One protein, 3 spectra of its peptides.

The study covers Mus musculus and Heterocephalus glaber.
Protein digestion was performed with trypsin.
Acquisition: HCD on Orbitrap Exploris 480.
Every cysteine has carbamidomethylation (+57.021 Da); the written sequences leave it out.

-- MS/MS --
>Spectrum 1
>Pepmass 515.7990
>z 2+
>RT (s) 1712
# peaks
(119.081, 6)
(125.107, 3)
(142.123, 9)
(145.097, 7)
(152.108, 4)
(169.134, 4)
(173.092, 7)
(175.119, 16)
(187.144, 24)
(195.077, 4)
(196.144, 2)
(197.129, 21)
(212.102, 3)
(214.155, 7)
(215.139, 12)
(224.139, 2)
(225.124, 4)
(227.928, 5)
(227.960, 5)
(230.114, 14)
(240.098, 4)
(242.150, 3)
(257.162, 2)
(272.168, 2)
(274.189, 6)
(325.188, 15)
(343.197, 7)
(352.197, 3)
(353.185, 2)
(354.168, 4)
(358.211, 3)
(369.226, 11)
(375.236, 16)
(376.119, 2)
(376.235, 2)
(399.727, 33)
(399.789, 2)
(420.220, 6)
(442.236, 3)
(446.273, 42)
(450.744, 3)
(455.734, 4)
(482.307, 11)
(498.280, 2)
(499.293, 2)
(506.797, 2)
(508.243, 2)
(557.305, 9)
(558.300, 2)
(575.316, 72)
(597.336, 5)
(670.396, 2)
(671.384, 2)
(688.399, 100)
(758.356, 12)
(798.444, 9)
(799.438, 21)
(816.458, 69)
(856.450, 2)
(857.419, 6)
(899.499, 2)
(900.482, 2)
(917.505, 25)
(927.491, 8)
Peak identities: y1 +R (175.12), y2 +V (274.19), y3 +T (375.24), y4 +A (446.27), y5 +E (575.32), y6 +L (688.40), y7 +Q (816.46), y8 +T (917.51), b2 +LT (215.14), b3 +Q (343.20), y2-NH3 (257.16), y3-NH3 (358.21), y5-H2O (557.31), y6-H2O (670.40), y7-H2O (798.44), y7-NH3 (799.44), y7-H2O^2+ (399.73), y8-H2O (899.50), y8-NH3 (900.48), y8-NH3^2+ (450.74), b2-H2O (197.13), b3-H2O (325.19), a2 (187.14), parent-H2O^2+ (506.80), int. AT-CO (145.10), int. AT (173.09), int. TQ-H2O (212.10), int. QL-CO (214.16), int. TQ (230.11), int. QL (242.15)
First choice: LTQLEATVR
Certainty: very high
Runners-up: none close

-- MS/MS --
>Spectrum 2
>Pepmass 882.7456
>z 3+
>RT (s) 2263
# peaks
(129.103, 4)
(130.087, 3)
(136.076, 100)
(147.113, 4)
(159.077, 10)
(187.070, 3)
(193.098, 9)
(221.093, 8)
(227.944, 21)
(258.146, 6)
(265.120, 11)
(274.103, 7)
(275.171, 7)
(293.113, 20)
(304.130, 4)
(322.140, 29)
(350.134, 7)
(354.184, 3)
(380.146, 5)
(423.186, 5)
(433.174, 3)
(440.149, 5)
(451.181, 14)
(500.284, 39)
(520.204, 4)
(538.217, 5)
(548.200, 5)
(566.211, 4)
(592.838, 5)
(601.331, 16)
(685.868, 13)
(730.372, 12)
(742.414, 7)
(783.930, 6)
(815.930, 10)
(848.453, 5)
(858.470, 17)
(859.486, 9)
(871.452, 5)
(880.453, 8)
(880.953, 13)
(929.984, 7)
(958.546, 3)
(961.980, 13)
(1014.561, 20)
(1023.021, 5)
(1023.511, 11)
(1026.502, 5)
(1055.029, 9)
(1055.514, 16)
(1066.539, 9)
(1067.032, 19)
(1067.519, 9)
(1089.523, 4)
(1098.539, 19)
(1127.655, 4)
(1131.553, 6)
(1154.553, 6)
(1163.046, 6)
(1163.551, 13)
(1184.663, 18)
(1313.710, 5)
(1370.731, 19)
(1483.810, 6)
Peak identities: y1 +K (147.11), y2 +Q (275.17), y4 +PQ (500.28), y5 +T (601.33), y6 +E (730.37), y7 +K (858.47), y9 +GV (1014.56), y10 +L (1127.66), y11 +G (1184.66), y11^2+ (592.84), y12 +E (1313.71), y13 +G (1370.73), y13^2+ (685.87), y14 +L (1483.81), y14^2+ (742.41), y15^2+ +M(ox) (815.93), y16^2+ +E (880.45), y17^2+ +Y (961.98), y18^2+ +E (1026.50), y20^2+ +SG (1098.54), y21^2+ +E (1163.05), b2 +TG (159.08), b3 +Y (322.14), b4 +E (451.18), b5 +S (538.22), y1-H2O (129.10), y1-NH3 (130.09), y2-NH3 (258.15), y15-CH4SO^2+ (783.93), y16-CH4SO^2+ (848.45), y16-H2O^2+ (871.45), y17-CH4SO^2+ (929.98), y20-H2O^2+ (1089.52), b3-H2O (304.13), b4-H2O (433.17), b5-H2O (520.20), a4 (423.19), int. GE (187.07), int. GY-CO (193.10), int. GY (221.09), int. YE-CO (265.12), int. ESG (274.10), int. YE (293.11), int. GYE (350.13), int. YES (380.15), int. YEM(ox) (440.15), immonium Y (136.08), y16^2+ iso1 (880.95), y21^2+ iso1 (1163.55)
First choice: TGYESGEYEM(ox)LGEGLGVKETPQQK
Certainty: very high
Runners-up: none close

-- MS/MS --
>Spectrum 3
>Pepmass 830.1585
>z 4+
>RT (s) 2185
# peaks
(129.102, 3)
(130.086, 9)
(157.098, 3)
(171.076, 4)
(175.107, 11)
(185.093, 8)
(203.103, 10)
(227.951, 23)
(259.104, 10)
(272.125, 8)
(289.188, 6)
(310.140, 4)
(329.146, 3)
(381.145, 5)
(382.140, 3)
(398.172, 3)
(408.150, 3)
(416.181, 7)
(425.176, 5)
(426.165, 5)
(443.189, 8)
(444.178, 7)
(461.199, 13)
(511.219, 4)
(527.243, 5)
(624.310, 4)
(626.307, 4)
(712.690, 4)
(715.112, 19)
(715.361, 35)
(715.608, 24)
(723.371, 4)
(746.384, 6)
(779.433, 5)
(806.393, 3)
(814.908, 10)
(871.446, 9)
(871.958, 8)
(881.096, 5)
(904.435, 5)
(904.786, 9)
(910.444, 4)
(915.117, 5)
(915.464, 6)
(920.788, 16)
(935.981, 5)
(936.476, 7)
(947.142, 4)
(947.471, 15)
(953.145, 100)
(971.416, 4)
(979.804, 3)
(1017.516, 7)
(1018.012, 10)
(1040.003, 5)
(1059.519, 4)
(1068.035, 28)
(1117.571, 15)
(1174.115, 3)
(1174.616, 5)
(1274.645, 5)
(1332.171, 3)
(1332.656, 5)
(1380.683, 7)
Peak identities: y3 +AAK (289.19), y7 (779.43), y13^2+ (746.38), y14^2+ +H (814.91), y15^2+ +L (871.45), y16^2+ +E (935.98), y16^3+ (624.31), y17^2+ +Y (1017.52), y18^2+ +T (1068.04), y19^2+ +V (1117.57), y20^2+ +L (1174.12), y22^2+ +SN (1274.65), y23^2+ +D (1332.17), y24^2+ +P (1380.68), y24^3+ (920.79), y25^3+ +P (953.15), b2 +TT (203.10), b5 +SGN (461.20), b10 (971.42), y1-H2O (129.10), y1-NH3 (130.09), y14-NH3^2+ (806.39), y18-NH3^2+ (1059.52), b2-H2O (185.09), b3-H2O (272.13), b4-H2O (329.15), b5-H2O (443.19), b5-NH3 (444.18), a2 (175.11), int. SGN (259.10), int. PPD (310.14), int. PPDSN (511.22), y16^2+ iso1 (936.48), y17^2+ iso1 (1018.01), y20^2+ iso1 (1174.62)
First choice: TTSGNPPDSNLVTYELHSRPEQDKFSQAAK
Certainty: very high
Runners-up: none close

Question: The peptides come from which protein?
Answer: Dynactin subunit 2 (Dctn2, A0AAX6RJY0, Heterocephalus glaber).

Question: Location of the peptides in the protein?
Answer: TGYESGEYEMLGEGLGVKETPQQK (95-118), TTSGNPPDSNLVTYELHSRPEQDKFSQAAK (211-240), LTQLEATVR (248-256).

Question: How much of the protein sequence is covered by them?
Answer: 63 of 418 residues; coverage 15%.